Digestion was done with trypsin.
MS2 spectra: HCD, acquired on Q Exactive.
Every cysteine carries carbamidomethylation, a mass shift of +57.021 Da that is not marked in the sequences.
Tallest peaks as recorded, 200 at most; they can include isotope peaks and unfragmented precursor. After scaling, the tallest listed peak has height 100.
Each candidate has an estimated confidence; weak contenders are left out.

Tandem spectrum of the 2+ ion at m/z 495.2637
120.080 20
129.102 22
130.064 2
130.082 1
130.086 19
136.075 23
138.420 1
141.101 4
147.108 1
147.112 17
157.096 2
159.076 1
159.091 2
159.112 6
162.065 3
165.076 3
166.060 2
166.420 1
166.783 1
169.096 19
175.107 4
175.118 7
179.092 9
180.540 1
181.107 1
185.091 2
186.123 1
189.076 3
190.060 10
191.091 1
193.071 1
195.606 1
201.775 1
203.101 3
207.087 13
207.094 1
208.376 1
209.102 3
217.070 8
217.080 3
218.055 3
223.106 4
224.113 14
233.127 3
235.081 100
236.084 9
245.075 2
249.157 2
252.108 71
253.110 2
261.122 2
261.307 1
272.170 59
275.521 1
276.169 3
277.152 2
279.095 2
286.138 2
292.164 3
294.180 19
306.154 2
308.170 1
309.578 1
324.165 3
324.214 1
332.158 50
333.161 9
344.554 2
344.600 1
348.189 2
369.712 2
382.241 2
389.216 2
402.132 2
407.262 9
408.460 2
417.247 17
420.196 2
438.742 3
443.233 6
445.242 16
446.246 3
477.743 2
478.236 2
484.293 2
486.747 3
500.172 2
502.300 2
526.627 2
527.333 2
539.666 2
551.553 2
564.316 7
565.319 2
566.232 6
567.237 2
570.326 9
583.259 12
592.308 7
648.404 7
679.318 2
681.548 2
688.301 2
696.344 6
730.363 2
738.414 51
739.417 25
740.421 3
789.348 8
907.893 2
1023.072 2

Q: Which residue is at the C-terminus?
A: Lysine (K).

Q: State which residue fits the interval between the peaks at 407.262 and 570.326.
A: Subtraction gives 163.064, which matches the residue mass of tyrosine (Y) (163.063).

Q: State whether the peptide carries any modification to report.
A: None to report.

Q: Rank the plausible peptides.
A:
#1 NHPAYLFK: 0.99

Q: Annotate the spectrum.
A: b2-NH3 at 235.081; b2 at 252.108; y6 at 738.414; int(PAY) at 332.158; y6 M+1 at 739.417; imm Y at 136.075; y1-H2O at 129.102; imm F at 120.080; int(PA) at 169.096; y2 at 294.180; y1-NH3 at 130.086; y1 at 147.112; int(PAYL) at 445.242; a2 at 224.113; b5 at 583.259; y3 at 407.262; y4 at 570.326; b2-NH3 M+1 at 236.084; int(PAY) M+1 at 333.161; int(PAYLF) at 592.308; b5-NH3 at 566.232; b6 at 696.344; int(PA-CO) at 141.101; y6 M+2 at 740.421; precursor-NH3 2+ at 486.747; y2-H2O at 276.169; int(PAYL) M+1 at 446.246; b6-NH3 at 679.318; b5-NH3 M+1 at 567.237; int(AYL) at 348.189; y6 2+ at 369.712; b4 at 420.196; int(HPA) at 306.154; y2-NH3 at 277.152; b2 M+1 at 253.110